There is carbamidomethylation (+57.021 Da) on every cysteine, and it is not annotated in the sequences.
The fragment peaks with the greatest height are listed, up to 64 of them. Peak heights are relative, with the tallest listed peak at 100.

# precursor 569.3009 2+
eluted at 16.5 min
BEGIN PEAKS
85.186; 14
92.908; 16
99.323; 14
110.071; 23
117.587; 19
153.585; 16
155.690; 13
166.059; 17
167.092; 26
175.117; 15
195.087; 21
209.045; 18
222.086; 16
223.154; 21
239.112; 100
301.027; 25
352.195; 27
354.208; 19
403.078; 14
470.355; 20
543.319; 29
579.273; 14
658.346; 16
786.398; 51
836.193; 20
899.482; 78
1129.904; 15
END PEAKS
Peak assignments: 175.117 [y1] | 543.319 [y5] | 658.346 [y6] | 786.398 [y7] | 899.482 [y8] | 239.112 [b2] | 352.195 [b3] | 354.208 [y3-NH3] | 110.071 [immonium H]
Possible identities:
  THLQDATPVR: very strong
Modified residues: none | Elemental formula: C48H80N16O16 | Precursor mass error: -5.8 ppm | Intensity explained: 53% | Residues whose order the peaks leave open: T1-H2, A6-V9

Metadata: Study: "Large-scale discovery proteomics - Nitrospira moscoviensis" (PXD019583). The sample derives from Nitrospira moscoviensis. Sample conditions: run type: fraction series; strain: M-1; genome: NZ_CP011801.1; material: cells; medium: NOB mineral salts medium with nitrite; setting: membrane bioreactor, steady state; extract: soluble protein fraction, high pH reversed-phase fractionated; fraction: high pH fraction 4. The digesting enzyme was trypsin. Acquisition instrument: Q Exactive.